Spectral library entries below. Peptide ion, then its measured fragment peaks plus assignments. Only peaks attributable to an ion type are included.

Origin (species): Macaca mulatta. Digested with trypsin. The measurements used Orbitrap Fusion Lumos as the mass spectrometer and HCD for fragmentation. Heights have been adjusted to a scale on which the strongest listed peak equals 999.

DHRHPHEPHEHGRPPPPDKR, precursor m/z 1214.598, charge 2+
175.119 24 y1
303.215 328 y2
401.220 12 y3-NH3
409.195 39 b3
504.245 13 int PPPPD
546.255 35 b4
788.444 15 y7-H2O
806.454 123 y7
892.389 17 b7-NH3
909.409 125 b7
1005.983 167 b17^2
1010.504 21 y17^2
1054.491 35 b18-H2O^2
1054.989 55 b18-NH3^2
1063.496 375 b18^2
1088.554 12 y18^2
1138.626 17 y10-H2O
1148.081 141 y19-H2O^2
1148.578 319 y19-NH3^2
1156.628 49 y10
1157.087 725 y19^2
1205.594 410 precursor-H2O^2
1206.093 999 precursor-NH3^2
1272.566 65 b10
1519.792 90 y13
1622.746 43 b13
Assignment confidence: 0.99

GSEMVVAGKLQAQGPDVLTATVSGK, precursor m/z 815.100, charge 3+
186.124 315 y2-H2O
217.082 140 int SE
256.094 700 b3-H2O
274.104 489 b3
291.168 403 y3
405.144 247 b4
486.207 304 b5-H2O
491.288 182 y5
504.215 325 b5
544.308 239 y11^2
562.321 203 y6
663.371 312 y7
776.448 482 y8
875.514 179 y9
885.494 474 y18^2
921.012 424 y19^2
962.013 168 y20-NH3^2
970.543 733 y20^2
1020.080 369 y21^2
1087.591 552 y11
1144.620 999 y12
1272.673 230 y13
1343.724 401 y14
Assignment confidence: 0.99

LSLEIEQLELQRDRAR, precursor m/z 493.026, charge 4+
173.128 999 a2
175.119 96 y1
183.113 55 b2-H2O
201.124 497 b2
201.632 71 y3^2
215.139 363 int LE-CO
243.134 354 int LE
296.197 65 b3-H2O
330.167 190 int SLE
402.260 82 y3
457.769 56 y7^2
471.924 106 y11^3
472.260 107 y11^3 isotope
509.619 441 y12^3
522.289 75 y8^2
552.634 338 y13^3
552.968 432 y13^3 isotope
578.836 81 y9^2
590.329 714 y14^3
619.339 734 y15^3
619.674 987 y15^3 isotope
633.857 87 y10-H2O^2
634.352 155 y10-NH3^2
642.862 206 y10^2
698.376 174 y11-H2O^2
707.383 546 y11^2
754.920 225 y12-H2O^2
755.418 304 y12-NH3^2
763.925 450 y12^2
819.442 195 y13-H2O^2
819.939 342 y13-NH3^2
828.447 462 y13^2
828.947 582 y13^2 isotope
Assignment confidence: 0.99

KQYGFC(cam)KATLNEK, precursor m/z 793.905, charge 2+
147.113 256 y1
239.150 405 b2-H2O
240.134 487 b2-NH3
257.161 219 b2
258.145 248 y2-H2O
276.156 111 y2
373.172 140 y3-NH3
390.200 470 y3
402.215 103 b3-H2O
420.225 180 b3
503.286 165 y4
604.333 303 y5
624.314 119 b5
665.828 162 y11^2
675.369 300 y6
720.852 304 b12^2
721.350 462 y12-NH3^2
729.859 349 y12^2
784.899 213 precursor-H2O^2
785.394 520 precursor-NH3^2
803.463 214 y7
912.434 138 b7
963.494 323 y8
965.454 146 b8-H2O
983.475 161 b8
1084.521 119 b9
1110.553 139 y9
1167.580 522 y10
1197.604 208 b10
1311.646 136 b11
1312.634 144 y11-H2O
1313.624 176 y11-NH3
1330.645 999 y11
1441.679 230 y12-NH3
1458.709 256 y12
Assignment confidence: 0.99